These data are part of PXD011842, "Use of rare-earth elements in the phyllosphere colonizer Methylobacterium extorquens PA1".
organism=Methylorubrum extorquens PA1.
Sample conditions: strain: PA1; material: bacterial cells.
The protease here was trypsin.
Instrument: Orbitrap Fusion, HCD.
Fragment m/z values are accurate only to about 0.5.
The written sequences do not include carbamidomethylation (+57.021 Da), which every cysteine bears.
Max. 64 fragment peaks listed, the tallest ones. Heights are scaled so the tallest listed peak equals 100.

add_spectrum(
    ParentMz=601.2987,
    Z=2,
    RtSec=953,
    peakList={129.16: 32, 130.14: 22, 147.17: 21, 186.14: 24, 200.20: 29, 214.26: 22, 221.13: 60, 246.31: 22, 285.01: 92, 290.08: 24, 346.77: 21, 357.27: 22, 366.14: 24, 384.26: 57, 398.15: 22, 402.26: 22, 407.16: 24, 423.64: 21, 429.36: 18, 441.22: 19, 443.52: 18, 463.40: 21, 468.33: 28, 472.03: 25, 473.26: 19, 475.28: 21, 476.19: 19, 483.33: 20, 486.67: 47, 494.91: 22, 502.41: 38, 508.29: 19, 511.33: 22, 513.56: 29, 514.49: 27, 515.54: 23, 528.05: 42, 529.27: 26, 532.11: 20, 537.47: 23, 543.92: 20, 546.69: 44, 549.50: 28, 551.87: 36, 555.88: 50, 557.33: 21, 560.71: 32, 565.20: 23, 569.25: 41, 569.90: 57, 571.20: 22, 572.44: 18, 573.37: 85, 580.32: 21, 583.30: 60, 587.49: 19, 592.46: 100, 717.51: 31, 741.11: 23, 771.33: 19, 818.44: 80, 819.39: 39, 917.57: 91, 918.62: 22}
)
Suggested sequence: M[Oxidation]HVTIEQAEK (confidence 99%)
Molecular formula: C50H84N14O18S
Theoretical neutral mass: 1200.5809 Da
Mass error: +1.6 ppm
Intensity explained: 28%
Cleavages seen: 6 of 9
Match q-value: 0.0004
Species: Methylorubrum extorquens
Stretches of unproven order: I5-E6, Q7-E9
Marked peaks: {"p-H2O^2": 592.46, "y8": 917.57, "y7": 818.44, "b3": 384.26, "y9^2": 528.05, "y7 M+1": 819.39, "y1-H2O": 129.16, "y6": 717.51, "b3-H2O": 366.14, "y8 M+1": 918.62, "b5-H2O": 580.32, "y1": 147.17, "y4": 475.28}